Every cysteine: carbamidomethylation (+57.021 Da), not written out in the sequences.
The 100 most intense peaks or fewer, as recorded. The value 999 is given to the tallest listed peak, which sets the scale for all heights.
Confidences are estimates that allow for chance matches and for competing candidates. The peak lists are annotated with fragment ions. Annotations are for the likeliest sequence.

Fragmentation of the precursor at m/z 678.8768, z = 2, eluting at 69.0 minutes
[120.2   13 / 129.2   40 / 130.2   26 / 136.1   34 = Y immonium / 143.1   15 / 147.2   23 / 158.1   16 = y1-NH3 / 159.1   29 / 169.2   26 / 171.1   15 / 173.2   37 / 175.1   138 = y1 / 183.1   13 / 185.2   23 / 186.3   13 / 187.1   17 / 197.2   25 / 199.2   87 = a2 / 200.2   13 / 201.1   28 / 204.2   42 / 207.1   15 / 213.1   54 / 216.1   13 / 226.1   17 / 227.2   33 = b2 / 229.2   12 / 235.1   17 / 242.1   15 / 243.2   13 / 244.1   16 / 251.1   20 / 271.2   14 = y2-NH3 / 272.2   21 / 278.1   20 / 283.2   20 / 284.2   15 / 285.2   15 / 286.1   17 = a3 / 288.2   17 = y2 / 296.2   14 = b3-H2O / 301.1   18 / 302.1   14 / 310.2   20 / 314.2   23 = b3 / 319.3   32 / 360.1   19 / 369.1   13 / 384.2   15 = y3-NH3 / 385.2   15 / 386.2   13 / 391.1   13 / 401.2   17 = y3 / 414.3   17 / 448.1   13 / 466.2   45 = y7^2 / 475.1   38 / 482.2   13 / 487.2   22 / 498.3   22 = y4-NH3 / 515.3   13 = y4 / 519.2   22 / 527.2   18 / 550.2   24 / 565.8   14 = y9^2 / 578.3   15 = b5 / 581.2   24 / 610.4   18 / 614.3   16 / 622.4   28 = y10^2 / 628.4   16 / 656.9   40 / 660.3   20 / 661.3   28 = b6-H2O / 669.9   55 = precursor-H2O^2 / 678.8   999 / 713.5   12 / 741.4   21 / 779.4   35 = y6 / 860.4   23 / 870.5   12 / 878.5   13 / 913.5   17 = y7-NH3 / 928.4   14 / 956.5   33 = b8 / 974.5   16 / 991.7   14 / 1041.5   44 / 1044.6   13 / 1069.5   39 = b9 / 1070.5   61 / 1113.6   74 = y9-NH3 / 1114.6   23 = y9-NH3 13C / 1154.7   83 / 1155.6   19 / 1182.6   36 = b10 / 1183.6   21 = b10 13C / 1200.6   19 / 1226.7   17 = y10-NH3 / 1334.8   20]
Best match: IISLETYNLLR plus a sodium ion in place of a proton (+21.982 Da), site not determined, probable
From protein: Plectin (PLEC, Q15149) | Observed mass: 1355.739 Da

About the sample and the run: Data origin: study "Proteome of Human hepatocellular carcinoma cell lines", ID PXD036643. Material from Homo sapiens was analysed. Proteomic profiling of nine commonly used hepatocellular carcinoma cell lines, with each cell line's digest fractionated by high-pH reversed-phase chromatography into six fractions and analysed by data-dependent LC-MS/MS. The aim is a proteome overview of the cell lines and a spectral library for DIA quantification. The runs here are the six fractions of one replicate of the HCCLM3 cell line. Recorded for this sample: run type: fraction series; strain: HCCLM3; material: cultured cells; health: hepatocellular carcinoma; medium: DMEM with 10% fetal bovine serum; extract: whole-cell lysate tryptic peptides, high-pH reversed-phase fractionated; fraction: 1. Cleavage enzyme: trypsin. Measured on Q Exactive HF (HCD). Fragment masses are of low resolution, good to about 0.5 m/z.